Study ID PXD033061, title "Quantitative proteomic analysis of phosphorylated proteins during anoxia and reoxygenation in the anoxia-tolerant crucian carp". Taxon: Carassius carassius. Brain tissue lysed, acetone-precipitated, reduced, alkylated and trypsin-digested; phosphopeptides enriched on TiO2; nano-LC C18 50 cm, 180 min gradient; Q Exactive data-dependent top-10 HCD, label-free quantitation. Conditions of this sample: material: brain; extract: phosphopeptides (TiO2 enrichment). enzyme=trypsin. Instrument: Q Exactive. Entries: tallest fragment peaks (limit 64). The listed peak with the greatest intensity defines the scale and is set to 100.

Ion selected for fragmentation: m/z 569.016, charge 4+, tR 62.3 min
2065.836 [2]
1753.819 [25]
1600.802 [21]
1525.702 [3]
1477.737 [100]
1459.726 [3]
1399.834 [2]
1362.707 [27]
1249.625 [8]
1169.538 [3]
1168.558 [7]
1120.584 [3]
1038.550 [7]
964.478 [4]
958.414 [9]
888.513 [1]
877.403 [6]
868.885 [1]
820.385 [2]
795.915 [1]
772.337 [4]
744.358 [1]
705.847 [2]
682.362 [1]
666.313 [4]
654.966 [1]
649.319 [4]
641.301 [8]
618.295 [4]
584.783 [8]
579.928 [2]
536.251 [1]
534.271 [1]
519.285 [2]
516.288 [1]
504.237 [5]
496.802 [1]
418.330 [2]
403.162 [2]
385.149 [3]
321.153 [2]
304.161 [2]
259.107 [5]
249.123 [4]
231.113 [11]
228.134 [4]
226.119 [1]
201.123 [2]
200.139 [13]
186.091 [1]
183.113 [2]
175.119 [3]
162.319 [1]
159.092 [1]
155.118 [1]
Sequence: EFGSVNNDNKPIWMHAEER [0.99]
Molecular formula: C98H145N29O32S
Measured neutral mass: 2272.035 Da
Order not shown by the fragments: E1-F2, G3-S4, N9-K10, A16-E17
Marked peaks: 175.119 is y(1) +R; 304.161 is y(2) +E; 504.237 is y(4) +AE; 641.301 is y(5) +H; 321.153 is y(5)++; 772.337 is y(6) +M; 958.414 is y(7) +W; 536.251 is y(8)++ +I; 1168.558 is y(9) +P; 584.783 is y(9)++; 705.847 is y(11)++ +NK; 1525.702 is y(12) +D; 820.385 is y(13)++ +N; 1753.819 is y(14) +N; 877.403 is y(14)++; 618.295 is y(15)+++ +V; 666.313 is y(17)+++ +GS; 868.885 is y(14)-NH3++; 259.107 is b(2)-H2O; 403.162 is b(4)-H2O; 649.319 is b(12)-H2O++; 249.123 is a(2); 159.092 is Imm-W